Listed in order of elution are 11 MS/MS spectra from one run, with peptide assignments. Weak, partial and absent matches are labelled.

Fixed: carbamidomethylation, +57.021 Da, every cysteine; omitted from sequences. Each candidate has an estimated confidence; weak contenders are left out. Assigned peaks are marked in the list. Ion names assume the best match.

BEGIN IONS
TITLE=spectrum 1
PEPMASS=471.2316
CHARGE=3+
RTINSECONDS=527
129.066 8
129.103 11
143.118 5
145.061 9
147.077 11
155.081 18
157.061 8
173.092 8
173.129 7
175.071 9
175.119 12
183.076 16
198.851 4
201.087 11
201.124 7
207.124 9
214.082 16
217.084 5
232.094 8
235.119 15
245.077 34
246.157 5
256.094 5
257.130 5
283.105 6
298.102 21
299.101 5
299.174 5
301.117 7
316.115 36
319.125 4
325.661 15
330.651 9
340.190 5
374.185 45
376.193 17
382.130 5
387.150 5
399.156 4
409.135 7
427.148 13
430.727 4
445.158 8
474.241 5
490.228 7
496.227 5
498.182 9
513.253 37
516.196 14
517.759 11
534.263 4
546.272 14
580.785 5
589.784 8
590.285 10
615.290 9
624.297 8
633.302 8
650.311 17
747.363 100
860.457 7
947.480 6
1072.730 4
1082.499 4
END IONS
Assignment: unassigned

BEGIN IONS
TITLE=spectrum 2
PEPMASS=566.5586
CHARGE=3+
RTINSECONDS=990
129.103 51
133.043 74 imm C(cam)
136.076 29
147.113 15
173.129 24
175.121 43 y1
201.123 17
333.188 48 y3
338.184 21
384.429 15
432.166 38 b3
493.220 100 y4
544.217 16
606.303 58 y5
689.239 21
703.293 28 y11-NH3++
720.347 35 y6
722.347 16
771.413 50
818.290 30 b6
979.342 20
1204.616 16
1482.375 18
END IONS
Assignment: DCRPCECNLCGTR (prob. 0.99)

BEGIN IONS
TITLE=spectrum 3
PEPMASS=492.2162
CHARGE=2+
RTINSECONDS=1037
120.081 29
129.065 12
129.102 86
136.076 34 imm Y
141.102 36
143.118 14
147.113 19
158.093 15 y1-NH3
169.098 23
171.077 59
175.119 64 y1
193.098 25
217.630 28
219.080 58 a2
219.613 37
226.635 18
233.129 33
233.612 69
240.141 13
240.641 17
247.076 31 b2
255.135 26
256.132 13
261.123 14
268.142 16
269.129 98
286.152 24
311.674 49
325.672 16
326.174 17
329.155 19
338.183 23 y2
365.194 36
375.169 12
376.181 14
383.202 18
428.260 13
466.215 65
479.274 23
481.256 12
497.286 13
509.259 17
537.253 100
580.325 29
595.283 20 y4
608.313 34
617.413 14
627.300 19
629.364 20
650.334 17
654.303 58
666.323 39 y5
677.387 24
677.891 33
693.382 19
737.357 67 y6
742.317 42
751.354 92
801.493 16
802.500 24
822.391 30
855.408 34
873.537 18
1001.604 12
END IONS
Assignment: DMAAQEYR (prob. 0.80)

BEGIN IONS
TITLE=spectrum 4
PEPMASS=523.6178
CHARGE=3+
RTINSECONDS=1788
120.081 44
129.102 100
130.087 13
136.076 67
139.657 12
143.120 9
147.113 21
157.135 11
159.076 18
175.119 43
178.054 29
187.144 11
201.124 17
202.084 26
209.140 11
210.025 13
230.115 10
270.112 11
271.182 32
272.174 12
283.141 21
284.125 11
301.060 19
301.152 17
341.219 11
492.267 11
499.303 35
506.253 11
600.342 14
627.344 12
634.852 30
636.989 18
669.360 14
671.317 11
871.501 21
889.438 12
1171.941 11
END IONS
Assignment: no confident match

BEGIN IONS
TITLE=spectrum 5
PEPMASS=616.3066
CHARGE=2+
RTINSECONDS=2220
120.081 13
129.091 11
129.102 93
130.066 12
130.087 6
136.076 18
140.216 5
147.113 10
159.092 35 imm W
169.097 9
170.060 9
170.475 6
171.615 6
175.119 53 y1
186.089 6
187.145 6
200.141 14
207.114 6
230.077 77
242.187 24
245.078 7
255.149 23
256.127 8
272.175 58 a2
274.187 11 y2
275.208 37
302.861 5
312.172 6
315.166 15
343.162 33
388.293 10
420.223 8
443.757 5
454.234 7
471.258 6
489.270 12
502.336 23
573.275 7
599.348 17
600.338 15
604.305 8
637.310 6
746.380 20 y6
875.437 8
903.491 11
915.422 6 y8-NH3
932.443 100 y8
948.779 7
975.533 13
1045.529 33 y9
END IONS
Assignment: WLGESEQQVR (prob. 0.98)

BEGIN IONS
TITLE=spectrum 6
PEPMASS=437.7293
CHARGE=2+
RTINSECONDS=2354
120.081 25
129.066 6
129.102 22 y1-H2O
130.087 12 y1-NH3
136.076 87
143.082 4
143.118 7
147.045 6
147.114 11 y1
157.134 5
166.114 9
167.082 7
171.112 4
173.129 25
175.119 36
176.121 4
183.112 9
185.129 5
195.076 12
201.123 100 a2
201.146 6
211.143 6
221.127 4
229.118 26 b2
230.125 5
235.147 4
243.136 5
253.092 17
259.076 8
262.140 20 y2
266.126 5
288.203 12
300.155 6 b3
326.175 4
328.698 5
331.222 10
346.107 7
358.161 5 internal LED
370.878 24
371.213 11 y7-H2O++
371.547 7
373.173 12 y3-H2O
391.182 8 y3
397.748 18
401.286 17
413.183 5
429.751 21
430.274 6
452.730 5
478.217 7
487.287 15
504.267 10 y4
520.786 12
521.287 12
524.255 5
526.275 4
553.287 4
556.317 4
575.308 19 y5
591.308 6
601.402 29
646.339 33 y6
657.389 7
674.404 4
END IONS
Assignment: DLAALEDK (prob. 0.95)

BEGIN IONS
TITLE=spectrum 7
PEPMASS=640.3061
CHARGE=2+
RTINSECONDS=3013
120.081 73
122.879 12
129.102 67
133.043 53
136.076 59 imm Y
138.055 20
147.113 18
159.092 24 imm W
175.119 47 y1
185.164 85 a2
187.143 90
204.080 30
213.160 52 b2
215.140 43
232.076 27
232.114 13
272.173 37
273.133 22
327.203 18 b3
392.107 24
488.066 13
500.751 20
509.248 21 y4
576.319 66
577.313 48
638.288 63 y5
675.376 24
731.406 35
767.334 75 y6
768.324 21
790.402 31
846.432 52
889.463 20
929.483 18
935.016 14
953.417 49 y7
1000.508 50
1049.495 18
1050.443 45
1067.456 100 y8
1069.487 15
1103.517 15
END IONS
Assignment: LVNWEEGNYR (prob. 0.45); alternatively IVNWEEGNYR (prob. 0.45)
Leucine and isoleucine cannot be told apart here.

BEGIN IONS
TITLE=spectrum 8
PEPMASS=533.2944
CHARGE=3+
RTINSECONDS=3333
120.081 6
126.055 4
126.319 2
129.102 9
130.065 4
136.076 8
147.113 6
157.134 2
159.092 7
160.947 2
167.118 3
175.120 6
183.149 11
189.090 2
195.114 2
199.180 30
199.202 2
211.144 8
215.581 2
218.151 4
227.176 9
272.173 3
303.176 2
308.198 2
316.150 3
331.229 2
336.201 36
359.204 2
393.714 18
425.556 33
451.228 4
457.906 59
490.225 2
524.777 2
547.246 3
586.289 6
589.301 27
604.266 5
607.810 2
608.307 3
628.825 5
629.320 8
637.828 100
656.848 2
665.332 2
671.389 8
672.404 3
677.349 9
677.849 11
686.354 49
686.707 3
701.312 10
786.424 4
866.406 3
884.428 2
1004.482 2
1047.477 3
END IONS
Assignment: no confident match

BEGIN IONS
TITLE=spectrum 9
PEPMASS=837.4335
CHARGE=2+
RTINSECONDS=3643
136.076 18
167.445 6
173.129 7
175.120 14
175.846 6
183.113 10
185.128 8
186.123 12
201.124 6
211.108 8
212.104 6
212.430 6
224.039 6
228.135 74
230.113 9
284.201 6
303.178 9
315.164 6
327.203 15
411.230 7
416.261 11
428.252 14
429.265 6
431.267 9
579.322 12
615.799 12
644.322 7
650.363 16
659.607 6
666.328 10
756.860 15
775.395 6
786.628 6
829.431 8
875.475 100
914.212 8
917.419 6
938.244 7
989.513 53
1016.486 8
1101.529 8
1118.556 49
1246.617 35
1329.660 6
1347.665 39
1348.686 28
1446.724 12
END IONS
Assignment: unknown

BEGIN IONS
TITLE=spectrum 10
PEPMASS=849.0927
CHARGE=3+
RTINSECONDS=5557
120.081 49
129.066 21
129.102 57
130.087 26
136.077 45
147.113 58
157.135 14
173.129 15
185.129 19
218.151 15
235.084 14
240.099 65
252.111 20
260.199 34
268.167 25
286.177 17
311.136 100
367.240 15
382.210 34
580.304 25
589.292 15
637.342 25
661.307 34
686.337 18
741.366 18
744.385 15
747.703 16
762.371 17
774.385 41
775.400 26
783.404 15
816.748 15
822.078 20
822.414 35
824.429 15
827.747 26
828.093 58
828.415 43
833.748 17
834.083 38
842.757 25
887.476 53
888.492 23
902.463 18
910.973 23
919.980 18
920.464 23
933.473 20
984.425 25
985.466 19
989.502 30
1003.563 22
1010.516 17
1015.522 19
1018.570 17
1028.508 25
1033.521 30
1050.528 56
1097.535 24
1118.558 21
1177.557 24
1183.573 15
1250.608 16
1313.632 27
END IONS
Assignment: none found

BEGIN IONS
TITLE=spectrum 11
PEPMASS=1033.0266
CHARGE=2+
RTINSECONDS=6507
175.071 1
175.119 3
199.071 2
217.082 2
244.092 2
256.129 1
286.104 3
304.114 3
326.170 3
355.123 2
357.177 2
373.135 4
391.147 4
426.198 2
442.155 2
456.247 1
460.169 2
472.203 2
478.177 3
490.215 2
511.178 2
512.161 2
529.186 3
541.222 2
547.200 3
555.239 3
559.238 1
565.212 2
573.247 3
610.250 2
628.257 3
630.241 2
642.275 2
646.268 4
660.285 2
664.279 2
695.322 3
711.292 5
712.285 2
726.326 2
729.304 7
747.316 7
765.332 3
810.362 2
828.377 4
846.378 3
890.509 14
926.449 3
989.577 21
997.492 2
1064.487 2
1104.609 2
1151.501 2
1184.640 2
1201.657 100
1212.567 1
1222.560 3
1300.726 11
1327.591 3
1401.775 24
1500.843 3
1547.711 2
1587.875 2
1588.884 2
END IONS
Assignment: no reliable match

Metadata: The enzyme used for digestion was trypsin. Tandem mass spectra were obtained on Q Exactive HF.